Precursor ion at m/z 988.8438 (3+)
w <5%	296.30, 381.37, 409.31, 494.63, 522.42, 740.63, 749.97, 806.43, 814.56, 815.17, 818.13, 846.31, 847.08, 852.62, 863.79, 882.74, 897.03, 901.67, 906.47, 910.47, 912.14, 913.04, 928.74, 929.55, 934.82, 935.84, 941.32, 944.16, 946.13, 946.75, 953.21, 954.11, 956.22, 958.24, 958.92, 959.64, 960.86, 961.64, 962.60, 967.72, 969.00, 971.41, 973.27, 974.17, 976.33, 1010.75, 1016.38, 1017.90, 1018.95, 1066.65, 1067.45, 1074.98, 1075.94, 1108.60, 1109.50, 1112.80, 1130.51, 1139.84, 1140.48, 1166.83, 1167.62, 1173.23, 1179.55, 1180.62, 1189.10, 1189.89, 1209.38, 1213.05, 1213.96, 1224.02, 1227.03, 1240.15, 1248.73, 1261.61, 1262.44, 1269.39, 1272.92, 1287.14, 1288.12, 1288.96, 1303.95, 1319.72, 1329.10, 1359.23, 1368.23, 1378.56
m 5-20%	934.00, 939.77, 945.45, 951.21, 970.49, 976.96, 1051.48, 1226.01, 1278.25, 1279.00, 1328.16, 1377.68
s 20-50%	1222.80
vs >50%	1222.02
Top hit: IPVVLPEDEGIYTAFASNIKGNAIC[Carbamidomethyl]SGK picked at isotope +1 (unlikely); or IPVVLPEDEGIYTAFASN[Deamidated]IKGNAIC[Carbamidomethyl]SGK (unlikely)
The extra dalton could be deamidation or an isotope peak.
Peak identities, assuming the first: 901.67 [y17++], 958.24 [y18++ +I], 1173.23 [y22++], 1222.02 [y23++ +P], 1278.25 [y24++ +L], 951.21 [y27+++ +PVV], 409.31 [b4], 522.42 [b5 +L]

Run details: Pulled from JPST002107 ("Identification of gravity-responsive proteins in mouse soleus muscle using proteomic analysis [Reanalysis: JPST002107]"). Taxonomy: Mus musculus. Proteins were cut into peptides with trypsin. Instrument used: LTQ Orbitrap Elite. Fragmentation used: CID. The fragment scans are low resolution (about ±0.5 m/z).